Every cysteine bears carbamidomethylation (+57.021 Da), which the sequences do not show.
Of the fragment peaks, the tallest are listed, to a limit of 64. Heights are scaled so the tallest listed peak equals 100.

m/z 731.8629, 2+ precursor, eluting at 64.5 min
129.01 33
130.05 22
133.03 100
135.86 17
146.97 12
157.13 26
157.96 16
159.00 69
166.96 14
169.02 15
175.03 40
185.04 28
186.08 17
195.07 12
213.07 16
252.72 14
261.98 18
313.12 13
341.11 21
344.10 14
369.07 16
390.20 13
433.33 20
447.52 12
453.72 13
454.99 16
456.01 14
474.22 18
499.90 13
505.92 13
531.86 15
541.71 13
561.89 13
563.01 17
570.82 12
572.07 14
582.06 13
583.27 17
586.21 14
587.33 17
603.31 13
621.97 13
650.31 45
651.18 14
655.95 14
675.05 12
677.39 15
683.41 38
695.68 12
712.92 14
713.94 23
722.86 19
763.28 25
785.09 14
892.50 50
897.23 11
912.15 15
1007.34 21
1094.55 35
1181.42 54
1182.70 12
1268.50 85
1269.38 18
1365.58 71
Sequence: PPSSSDEISQFLR - secure
Theoretical neutral mass: 1461.7100 Da | Mass error: +0.9 ppm | Share of listed intensity explained: 43% | Bonds covered: 10 of 12 | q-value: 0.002 | Measured neutral mass: 1461.711 Da | Specificity: one end was not made by the enzyme | Order not fixed by the main ion series: Q10-L12
Explained peaks: 1268.50 is y_11, 1365.58 is y_12, 1181.42 is y_10, 892.50 is y_7, 650.31 is y_5, 175.03 is y_1, 683.41 is y_12++, 1094.55 is y_9, 157.13 is y_1-H2O, 763.28 is y_6, 1007.34 is y_8, 341.11 is a_4, 722.86 is precursor-H2O++, 1269.38 is y_11 iso1, 563.01 is y_4, 369.07 is b_4, 166.96 is a_2, 651.18 is y_5 iso1, 195.07 is b_2

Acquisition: Organism of origin: Arabidopsis thaliana. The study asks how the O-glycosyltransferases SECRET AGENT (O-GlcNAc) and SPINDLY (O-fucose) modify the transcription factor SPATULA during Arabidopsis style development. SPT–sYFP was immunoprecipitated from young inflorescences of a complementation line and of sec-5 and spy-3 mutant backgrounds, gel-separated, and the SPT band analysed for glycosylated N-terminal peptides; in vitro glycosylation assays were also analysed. Recorded for this sample: material: inflorescence. Digest: trypsin. How were the spectra acquired? On Orbitrap Fusion, using HCD. MS2 resolution: low (0.5 m/z tolerance).